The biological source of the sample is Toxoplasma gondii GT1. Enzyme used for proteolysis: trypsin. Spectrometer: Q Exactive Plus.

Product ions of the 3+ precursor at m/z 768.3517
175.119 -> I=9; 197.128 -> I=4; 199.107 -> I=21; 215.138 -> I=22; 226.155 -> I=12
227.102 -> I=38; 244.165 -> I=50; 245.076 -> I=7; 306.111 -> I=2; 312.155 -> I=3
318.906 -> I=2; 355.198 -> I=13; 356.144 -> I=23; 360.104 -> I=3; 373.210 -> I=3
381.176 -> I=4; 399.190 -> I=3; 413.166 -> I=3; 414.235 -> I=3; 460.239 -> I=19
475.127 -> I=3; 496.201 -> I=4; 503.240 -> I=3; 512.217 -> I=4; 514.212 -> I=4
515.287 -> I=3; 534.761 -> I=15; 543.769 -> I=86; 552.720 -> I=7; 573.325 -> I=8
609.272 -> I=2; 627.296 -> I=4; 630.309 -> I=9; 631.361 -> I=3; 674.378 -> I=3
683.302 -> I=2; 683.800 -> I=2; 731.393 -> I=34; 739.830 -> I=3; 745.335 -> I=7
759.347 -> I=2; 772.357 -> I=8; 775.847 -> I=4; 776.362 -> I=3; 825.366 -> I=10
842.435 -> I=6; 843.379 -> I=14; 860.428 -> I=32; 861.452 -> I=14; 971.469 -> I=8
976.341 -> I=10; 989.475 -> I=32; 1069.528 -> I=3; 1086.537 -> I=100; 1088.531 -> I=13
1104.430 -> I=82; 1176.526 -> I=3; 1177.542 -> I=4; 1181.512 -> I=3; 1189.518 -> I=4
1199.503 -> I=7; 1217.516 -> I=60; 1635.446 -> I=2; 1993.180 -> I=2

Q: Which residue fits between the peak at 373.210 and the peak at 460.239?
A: A gap of 87.029 fits serine (S), residue mass 87.032.

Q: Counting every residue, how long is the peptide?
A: Length: 21 residues.

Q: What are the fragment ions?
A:
internal TI-H2O: 197.128
b(4)-NH3(2+): 199.107
internal TI: 215.138
b(2): 226.155
internal PE: 227.102
y(2): 244.165
internal DE: 245.076
y(3)-H2O: 355.198
internal PEE: 356.144
internal DDE: 360.104
y(3): 373.210
internal PEEG: 413.166
b(4): 414.235
y(4): 460.239
internal DDDE: 475.127
internal PEEGT: 514.212
b(5): 515.287
y(10)-H2O(2+): 534.761
y(10)(2+): 543.769
b(10)(2+): 552.720
y(5): 573.325
internal PEEGTI: 627.296
b(6): 630.309
y(6): 674.378
y(7): 731.393
b(7): 745.335
y(8)-H2O: 842.435
y(8): 860.428
y(9)-H2O: 971.469
y(9): 989.475
y(10): 1086.537
b(10): 1104.430
a(11): 1189.518
b(11)-H2O: 1199.503
b(11): 1217.516

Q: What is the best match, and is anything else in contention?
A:
  KPSTTDDDEDLPEEGTISEPK (0.99)